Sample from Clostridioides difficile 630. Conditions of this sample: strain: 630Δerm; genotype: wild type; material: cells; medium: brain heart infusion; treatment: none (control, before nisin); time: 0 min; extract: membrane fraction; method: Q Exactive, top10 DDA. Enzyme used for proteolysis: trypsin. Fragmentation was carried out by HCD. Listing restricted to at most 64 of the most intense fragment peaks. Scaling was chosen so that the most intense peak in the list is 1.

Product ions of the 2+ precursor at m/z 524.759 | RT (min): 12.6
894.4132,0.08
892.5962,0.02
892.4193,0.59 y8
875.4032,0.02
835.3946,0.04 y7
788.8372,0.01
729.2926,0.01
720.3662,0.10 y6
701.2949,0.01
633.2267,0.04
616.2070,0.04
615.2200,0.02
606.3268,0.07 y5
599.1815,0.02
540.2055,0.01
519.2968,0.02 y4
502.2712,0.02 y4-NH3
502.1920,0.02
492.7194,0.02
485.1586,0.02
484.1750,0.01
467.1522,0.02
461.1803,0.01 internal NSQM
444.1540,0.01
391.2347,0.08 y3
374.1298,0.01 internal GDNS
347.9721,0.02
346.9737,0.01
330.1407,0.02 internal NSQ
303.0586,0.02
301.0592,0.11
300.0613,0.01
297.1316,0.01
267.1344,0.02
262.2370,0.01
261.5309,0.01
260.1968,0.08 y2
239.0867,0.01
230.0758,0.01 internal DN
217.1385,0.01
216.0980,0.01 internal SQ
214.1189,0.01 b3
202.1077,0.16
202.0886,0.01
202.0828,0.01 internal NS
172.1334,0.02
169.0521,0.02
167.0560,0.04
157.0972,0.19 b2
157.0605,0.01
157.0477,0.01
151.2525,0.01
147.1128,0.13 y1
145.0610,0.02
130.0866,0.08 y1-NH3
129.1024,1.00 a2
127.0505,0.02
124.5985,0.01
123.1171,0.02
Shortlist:
1. GVGDNSQMIK (secure, 99%)
Elemental formula: C42H73N13O16S
Intensity explained: 71%
Cleavages seen: 8 of 9
Measured neutral mass: 1047.503 Da
Order taken from the database: G1-V2